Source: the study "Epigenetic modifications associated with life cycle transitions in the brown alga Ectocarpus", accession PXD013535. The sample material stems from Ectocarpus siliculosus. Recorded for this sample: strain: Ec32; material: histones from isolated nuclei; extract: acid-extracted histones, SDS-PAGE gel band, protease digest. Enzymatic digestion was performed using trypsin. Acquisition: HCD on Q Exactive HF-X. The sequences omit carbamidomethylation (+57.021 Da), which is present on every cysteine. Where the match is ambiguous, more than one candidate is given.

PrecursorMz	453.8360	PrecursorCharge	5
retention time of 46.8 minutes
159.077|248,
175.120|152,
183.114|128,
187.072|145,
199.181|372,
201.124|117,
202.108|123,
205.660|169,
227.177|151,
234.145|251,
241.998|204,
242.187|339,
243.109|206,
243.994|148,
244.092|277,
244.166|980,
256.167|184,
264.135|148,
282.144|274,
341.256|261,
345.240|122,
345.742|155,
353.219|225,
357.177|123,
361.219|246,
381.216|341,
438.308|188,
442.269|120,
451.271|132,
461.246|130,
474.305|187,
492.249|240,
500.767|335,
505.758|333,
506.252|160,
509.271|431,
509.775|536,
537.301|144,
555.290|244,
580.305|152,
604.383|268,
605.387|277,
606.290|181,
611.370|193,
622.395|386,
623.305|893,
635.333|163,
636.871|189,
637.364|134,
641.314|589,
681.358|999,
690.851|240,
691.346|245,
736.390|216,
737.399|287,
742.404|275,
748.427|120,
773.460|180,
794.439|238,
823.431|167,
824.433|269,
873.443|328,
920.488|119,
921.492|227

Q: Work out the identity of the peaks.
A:
175.120,y1 +R
361.219,y3 +VS
474.305,y4 +I
611.370,y5 +H
742.404,y6 +M
873.443,y7 +M
505.758,y8++ +H
555.290,y9++ +V
641.314,y11++ +GD
690.851,y12++ +V
242.187,b2 +LK
442.269,b4 +EA
353.219,b3-H2O
244.092,internal GGE

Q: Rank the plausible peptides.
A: LKEAVTGGEVGDVHMMHIVSR
Confidence: 99%
Next best: -
Likely co-fragmented peptide: LKVPPSINQFSK (3+), giving y2 234.145, b3 341.256, y3 381.216, b4 438.308, y4 509.271, b6 622.395, y7 823.431, y8 920.488